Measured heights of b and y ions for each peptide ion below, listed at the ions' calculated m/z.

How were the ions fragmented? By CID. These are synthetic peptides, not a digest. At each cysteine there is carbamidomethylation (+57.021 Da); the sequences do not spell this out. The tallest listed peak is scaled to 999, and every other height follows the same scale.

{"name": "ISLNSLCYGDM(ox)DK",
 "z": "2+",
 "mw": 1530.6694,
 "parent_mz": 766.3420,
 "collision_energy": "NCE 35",
 "data": [[262.140, 10, "y2+"], [314.207, 20, "b3+"], [409.175, 90, "y3+"], [428.250, 90, "b4+"], [452.662, 30, "y7++"], [515.282, 80, "b5+"], [524.202, 110, "y4+"], [581.224, 420, "y5+"], [609.742, 50, "y10++"], [628.366, 100, "b6+"], [666.284, 440, "y11++"], [709.800, 130, "y12++"], [744.287, 420, "y6+"], [788.397, 30, "b7+"], [904.318, 999, "y7+"], [951.460, 70, "b8+"], [1008.482, 30, "b9+"], [1017.402, 370, "y8+"], [1104.434, 490, "y9+"], [1123.509, 50, "b10+"], [1218.477, 350, "y10+"], [1270.544, 40, "b11+"], [1331.561, 70, "y11+"], [1385.571, 50, "b12+"], [1418.593, 30, "y12+"]]}

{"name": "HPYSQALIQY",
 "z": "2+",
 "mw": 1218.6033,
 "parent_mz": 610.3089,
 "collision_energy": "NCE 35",
 "data": [[182.081, 30, "y1+"], [235.119, 30, "b2+"], [310.140, 380, "y2+"], [342.659, 10, "b6++"], [398.182, 10, "b3+"], [399.201, 190, "b7++"], [423.224, 180, "y3+"], [455.743, 999, "b8++"], [485.214, 10, "b4+"], [519.772, 500, "b9++"], [536.308, 40, "y4+"], [684.310, 110, "b6+"], [797.394, 709, "b7+"], [910.478, 919, "b8+"], [1038.537, 120, "b9+"]]}

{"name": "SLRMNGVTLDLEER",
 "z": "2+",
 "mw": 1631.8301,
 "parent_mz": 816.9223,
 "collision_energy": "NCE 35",
 "data": [[304.162, 230, "y2+"], [357.224, 30, "b3+"], [433.204, 20, "y3+"], [487.761, 10, "y8++"], [544.282, 20, "b10++"], [546.288, 709, "y4+"], [573.293, 10, "y10++"], [600.824, 20, "b11++"], [602.308, 30, "b5+"], [659.329, 40, "b6+"], [661.315, 60, "y5+"], [665.345, 20, "b12++"], [716.864, 30, "y12++"], [729.867, 20, "b13++"], [758.398, 90, "b7+"], [773.406, 70, "y13++"], [774.399, 70, "y6+"], [859.445, 30, "b8+"], [875.447, 130, "y7+"], [972.530, 70, "b9+"], [974.515, 50, "y8+"], [1031.537, 100, "y9+"], [1087.556, 999, "b10+"], [1145.580, 80, "y10+"], [1200.641, 60, "b11+"], [1276.620, 130, "y11+"], [1329.683, 360, "b12+"], [1458.726, 140, "b13+"]]}

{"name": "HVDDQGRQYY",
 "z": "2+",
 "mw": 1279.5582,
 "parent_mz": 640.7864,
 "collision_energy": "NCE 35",
 "data": [[237.135, 440, "b2+"], [345.145, 20, "y2+"], [352.162, 150, "b3+"], [404.688, 20, "b7++"], [467.188, 669, "b4+"], [468.718, 210, "b8++"], [473.203, 20, "y3+"], [550.249, 470, "b9++"], [572.257, 40, "y9++"], [595.247, 90, "b5+"], [629.304, 20, "y4+"], [652.269, 20, "b6+"], [686.326, 160, "y5+"], [808.370, 50, "b7+"], [814.384, 909, "y6+"], [929.411, 460, "y7+"], [936.428, 20, "b8+"], [1044.438, 999, "y8+"], [1143.506, 190, "y9+"]]}

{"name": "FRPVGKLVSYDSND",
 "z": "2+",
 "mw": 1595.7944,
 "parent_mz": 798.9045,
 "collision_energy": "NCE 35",
 "data": [[248.088, 20, "y2+"], [304.177, 220, "b2+"], [335.120, 30, "y3+"], [449.287, 20, "b8++"], [450.147, 90, "y4+"], [492.803, 20, "b9++"], [500.298, 140, "b4+"], [520.748, 10, "y9++"], [549.259, 50, "y10++"], [557.319, 90, "b5+"], [574.335, 130, "b10++"], [613.210, 90, "y5+"], [631.848, 659, "b11++"], [647.320, 40, "y12++"], [675.364, 200, "b12++"], [685.414, 360, "b6+"], [700.242, 250, "y6+"], [725.370, 50, "y13++"], [732.386, 619, "b13++"], [897.567, 999, "b8+"], [912.395, 70, "y8+"], [984.599, 100, "b9+"], [1040.490, 40, "y9+"], [1097.511, 110, "y10+"], [1147.662, 170, "b10+"], [1262.689, 180, "b11+"], [1293.632, 380, "y12+"], [1349.721, 100, "b12+"]]}

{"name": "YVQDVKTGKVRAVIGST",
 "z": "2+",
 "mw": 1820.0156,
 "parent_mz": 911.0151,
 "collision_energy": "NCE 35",
 "data": [[377.203, 22, "y4+"], [391.198, 22, "b3+"], [446.232, 22, "b8++"], [476.271, 87, "y5+"], [494.301, 87, "y10++"], [506.225, 282, "b4+"], [510.280, 65, "b9++"], [544.825, 22, "y11++"], [547.309, 43, "y6+"], [559.814, 22, "b10++"], [605.293, 239, "b5+"], [608.872, 109, "y12++"], [637.864, 109, "b11++"], [658.406, 239, "y13++"], [673.383, 109, "b12++"], [703.410, 261, "y7+"], [722.917, 391, "b13++"], [733.388, 43, "b6+"], [779.949, 999, "y15++"], [802.478, 326, "y8+"], [807.970, 130, "b15++"], [829.483, 109, "y16++"], [834.436, 304, "b7+"], [851.486, 739, "b16++"], [891.457, 65, "b8+"], [930.573, 130, "y9+"], [987.595, 282, "y10+"], [1019.552, 109, "b9+"], [1088.642, 586, "y11+"], [1118.620, 109, "b10+"], [1216.737, 478, "y12+"], [1274.722, 65, "b11+"], [1315.806, 261, "y13+"], [1345.759, 22, "b12+"], [1430.833, 130, "y14+"], [1444.827, 22, "b13+"], [1558.891, 65, "y15+"]]}

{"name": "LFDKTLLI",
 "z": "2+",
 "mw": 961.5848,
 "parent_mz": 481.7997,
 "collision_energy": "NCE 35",
 "data": [[245.186, 110, "y2+"], [252.644, 10, "b4++"], [261.160, 330, "b2+"], [358.270, 20, "y3+"], [359.710, 10, "b6++"], [376.187, 50, "b3+"], [416.252, 290, "b7++"], [425.258, 150, "y7++"], [459.318, 80, "y4+"], [504.282, 20, "b4+"], [587.413, 50, "y5+"], [605.329, 40, "b5+"], [702.440, 999, "y6+"], [718.413, 200, "b6+"], [831.497, 769, "b7+"], [849.508, 100, "y7+"]]}

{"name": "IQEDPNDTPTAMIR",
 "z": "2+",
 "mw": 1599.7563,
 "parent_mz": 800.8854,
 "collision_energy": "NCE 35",
 "data": [[242.150, 110, "b2+"], [288.203, 60, "y2+"], [371.193, 90, "b3+"], [419.243, 110, "y3+"], [486.219, 330, "b4+"], [490.281, 40, "y4+"], [558.279, 90, "y10++"], [591.328, 20, "y5+"], [615.793, 30, "y11++"], [680.314, 100, "y12++"], [688.381, 669, "y6+"], [697.315, 60, "b6+"], [744.343, 120, "y13++"], [789.429, 350, "y7+"], [812.342, 130, "b7+"], [904.456, 90, "y8+"], [913.390, 360, "b8+"], [1010.443, 20, "b9+"], [1018.499, 50, "y9+"], [1111.490, 20, "b10+"], [1115.551, 999, "y10+"], [1182.527, 80, "b11+"], [1230.578, 290, "y11+"], [1313.568, 60, "b12+"], [1359.621, 490, "y12+"], [1426.652, 110, "b13+"]]}

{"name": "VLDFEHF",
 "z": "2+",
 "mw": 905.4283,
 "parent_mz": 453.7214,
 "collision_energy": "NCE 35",
 "data": [[166.086, 70, "y1+"], [213.160, 310, "b2+"], [303.145, 60, "y2+"], [328.187, 80, "b3+"], [347.645, 10, "y5++"], [371.182, 50, "b6++"], [404.187, 20, "y6++"], [432.188, 170, "y3+"], [475.255, 20, "b4+"], [579.256, 100, "y4+"], [604.298, 10, "b5+"], [694.283, 999, "y5+"], [741.357, 50, "b6+"], [807.367, 70, "y6+"]]}

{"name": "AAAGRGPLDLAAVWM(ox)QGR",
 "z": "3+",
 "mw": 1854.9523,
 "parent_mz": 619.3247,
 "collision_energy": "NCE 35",
 "data": [[232.140, 60, "y2+"], [347.703, 150, "b8++"], [360.199, 200, "y3+"], [396.695, 140, "y6++"], [405.217, 30, "b9++"], [427.241, 20, "b5+"], [432.213, 90, "y7++"], [461.759, 150, "b10++"], [467.732, 60, "y8++"], [484.263, 20, "b6+"], [497.277, 290, "b11++"], [507.234, 320, "y4+"], [524.274, 130, "y9++"], [532.796, 919, "b12++"], [582.330, 699, "b13++"], [675.370, 340, "b14++"], [693.314, 999, "y5+"], [694.399, 320, "b8+"], [715.366, 20, "y13++"], [748.888, 320, "b15++"], [792.382, 260, "y6+"], [793.417, 90, "y14++"], [809.426, 30, "b9+"], [812.917, 220, "b16++"], [821.928, 50, "y15++"], [841.428, 80, "b17++"], [857.446, 40, "y16++"], [863.419, 250, "y7+"], [922.510, 40, "b10+"], [934.456, 40, "y8+"], [993.548, 70, "b11+"], [1064.585, 100, "b12+"], [1163.653, 80, "b13+"]]}

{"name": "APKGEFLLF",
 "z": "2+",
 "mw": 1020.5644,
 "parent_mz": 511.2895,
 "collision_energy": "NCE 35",
 "data": [[166.086, 220, "y1+"], [279.170, 240, "y2+"], [297.192, 30, "b3+"], [372.208, 110, "b7++"], [392.254, 30, "y3+"], [428.750, 929, "b8++"], [475.771, 90, "y8++"], [483.256, 70, "b5+"], [539.323, 30, "y4+"], [630.325, 90, "b6+"], [725.387, 20, "y6+"], [743.409, 949, "b7+"], [853.482, 30, "y7+"], [856.493, 999, "b8+"]]}